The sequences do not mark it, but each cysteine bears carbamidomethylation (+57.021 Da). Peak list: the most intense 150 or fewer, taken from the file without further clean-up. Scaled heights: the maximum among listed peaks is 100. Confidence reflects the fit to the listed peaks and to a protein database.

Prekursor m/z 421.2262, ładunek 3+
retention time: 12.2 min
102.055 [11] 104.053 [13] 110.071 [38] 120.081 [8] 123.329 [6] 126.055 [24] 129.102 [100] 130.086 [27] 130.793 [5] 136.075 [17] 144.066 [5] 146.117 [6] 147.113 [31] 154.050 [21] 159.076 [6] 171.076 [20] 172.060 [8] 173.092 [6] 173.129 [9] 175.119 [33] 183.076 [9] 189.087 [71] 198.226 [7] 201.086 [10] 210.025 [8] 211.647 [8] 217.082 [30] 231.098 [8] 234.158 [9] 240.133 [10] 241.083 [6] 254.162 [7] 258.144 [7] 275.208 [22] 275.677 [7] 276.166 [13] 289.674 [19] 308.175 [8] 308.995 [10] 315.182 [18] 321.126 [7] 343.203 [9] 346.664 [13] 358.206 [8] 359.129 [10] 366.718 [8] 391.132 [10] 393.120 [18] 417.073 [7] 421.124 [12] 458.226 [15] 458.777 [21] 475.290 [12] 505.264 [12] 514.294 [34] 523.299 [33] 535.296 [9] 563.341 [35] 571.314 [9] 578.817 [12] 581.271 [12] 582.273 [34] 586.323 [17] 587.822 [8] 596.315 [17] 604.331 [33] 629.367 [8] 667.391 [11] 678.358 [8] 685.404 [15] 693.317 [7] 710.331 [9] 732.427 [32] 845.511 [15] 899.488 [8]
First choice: SEEALKEAEKK
P(correct): 0.99
Modified residues: none | Calculated mass: 1260.6561 Da | Backbone bonds with an ion: 9 of 10 | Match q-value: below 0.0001 | Measured neutral mass: 1260.657 Da | Residues whose order the peaks leave open: A8-E9
Identified fragments: imm(E) 102.055 | y(1)-H2O 129.102 | y(1)-NH3 130.086 | y(1) 147.113 | a(2) 189.087 | b(2) 217.082 | y(2) 275.208 | y(6)-NH3²⁺ 358.206 | y(6)²⁺ 366.718 | internal KEAE 458.226 | y(8)²⁺ 458.777 | y(4) 475.290 | y(9)-H2O²⁺ 514.294 | y(9)²⁺ 523.299 | y(10)-H2O²⁺ 578.817 | y(5)-H2O 586.323 | y(10)²⁺ 587.822 | y(5) 604.331 | y(6) 732.427 | y(7) 845.511

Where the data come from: The sample was prepared from Toxoplasma gondii ME49. The sample was digested using trypsin. Source instrument: Orbitrap Eclipse.